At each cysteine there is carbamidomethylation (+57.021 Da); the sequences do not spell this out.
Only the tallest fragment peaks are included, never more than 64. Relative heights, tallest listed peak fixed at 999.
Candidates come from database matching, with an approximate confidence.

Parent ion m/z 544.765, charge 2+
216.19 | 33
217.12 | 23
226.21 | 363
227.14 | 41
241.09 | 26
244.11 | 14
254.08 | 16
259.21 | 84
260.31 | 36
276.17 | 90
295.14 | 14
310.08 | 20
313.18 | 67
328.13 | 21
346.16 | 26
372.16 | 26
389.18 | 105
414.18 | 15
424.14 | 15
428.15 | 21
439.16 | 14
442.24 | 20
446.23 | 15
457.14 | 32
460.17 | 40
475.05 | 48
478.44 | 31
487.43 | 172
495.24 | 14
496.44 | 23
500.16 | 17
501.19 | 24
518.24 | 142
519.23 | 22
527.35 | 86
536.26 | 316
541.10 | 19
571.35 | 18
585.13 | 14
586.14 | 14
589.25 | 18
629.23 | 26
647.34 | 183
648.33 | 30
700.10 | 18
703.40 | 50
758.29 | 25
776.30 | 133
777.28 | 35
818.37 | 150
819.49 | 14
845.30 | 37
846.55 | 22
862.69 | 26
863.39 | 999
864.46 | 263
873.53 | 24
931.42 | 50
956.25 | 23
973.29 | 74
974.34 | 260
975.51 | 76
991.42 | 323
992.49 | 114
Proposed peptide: PQSEEEITR
Confidence in the match: 0.99
Close rivals: none close
Bond coverage: 7 of 8 | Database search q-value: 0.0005 | Source protein: Fructose-1,6-bisphosphatase class 2 (glpX, Q03224) | Position in protein: 234-242 | Protein's organism: Bacillus subtilis | Observed mass: 1087.515 Da | Termini: one end was not made by the enzyme | Order not shown by the fragments: T8-R9
What each peak is: 276.17 (y(2)), 389.18 (y(3)), 518.24 (y(4)), 647.34 (y(5)), 776.30 (y(6)), 863.39 (y(7)), 991.42 (y(8)), 226.21 (b(2)), 313.18 (b(3)), 442.24 (b(4)), 259.21 (y(2)-NH3), 372.16 (y(3)-NH3), 501.19 (y(4)-NH3), 629.23 (y(5)-H2O), 758.29 (y(6)-H2O), 845.30 (y(7)-H2O), 974.34 (y(8)-NH3), 487.43 (y(8)-H2O^2), 295.14 (b(3)-H2O), 424.14 (b(4)-H2O), 519.23 (y(4)+i), 648.33 (y(5)+i), 777.28 (y(6)+i), 864.46 (y(7)+i), 975.51 (y(8)-NH3+i), 992.49 (y(8)+i)

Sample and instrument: Sample organism: Bacillus subtilis subsp. subtilis NCIB 3610 = ATCC 6051 = DSM 10. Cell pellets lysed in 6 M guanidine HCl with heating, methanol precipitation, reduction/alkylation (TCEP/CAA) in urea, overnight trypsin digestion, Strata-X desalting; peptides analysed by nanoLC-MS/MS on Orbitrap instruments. Experimental condition: strain: NCIB 3610; material: pellicle biofilm cells; time: 32 h. Digest: trypsin. The fragmentation method was HCD. Fragment tolerance: 0.5 m/z.